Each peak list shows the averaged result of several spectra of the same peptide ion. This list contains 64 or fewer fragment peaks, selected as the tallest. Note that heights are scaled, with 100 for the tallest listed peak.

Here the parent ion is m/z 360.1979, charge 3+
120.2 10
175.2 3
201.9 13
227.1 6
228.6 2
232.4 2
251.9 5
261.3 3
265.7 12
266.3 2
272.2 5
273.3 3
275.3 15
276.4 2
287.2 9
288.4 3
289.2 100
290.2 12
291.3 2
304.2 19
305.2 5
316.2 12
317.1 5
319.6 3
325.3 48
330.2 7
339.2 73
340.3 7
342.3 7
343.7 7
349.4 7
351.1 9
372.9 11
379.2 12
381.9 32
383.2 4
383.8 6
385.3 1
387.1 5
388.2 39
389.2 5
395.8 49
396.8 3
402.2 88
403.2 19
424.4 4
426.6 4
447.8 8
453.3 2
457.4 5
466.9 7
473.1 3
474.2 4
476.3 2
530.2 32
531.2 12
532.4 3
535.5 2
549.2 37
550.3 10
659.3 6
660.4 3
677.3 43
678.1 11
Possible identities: {"FRPEFINR": "99%"}
PTMs: none
Chemical formula: C50H75N15O12
Theoretical neutral mass: 1077.5720 Da
Cleavages seen: 5 of 7
From protein: Chaperone protein ClpB (clpB, P63284)
Position in protein: 749-756
Residues whose order the peaks leave open: F1-R2, P3-E4
Interpreted peaks:
ion	m/z
y1	175.2
y2	289.2
y3	402.2
y3^2	201.9
y4	549.2
y4^2	275.3
y6^2	388.2
b2	304.2
b4	530.2
b4^2	265.7
b5	677.3
b5^2	339.2
b6^2	395.8
y6-H2O^2	379.2
b2-NH3	287.2
b3-H2O	383.2
y3 13C	403.2
b4 13C	531.2
y4 13C	550.3

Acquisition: The specimen is from Escherichia coli. The spectra were recorded with CID fragmentation. MS2 resolution: low (0.5 m/z tolerance).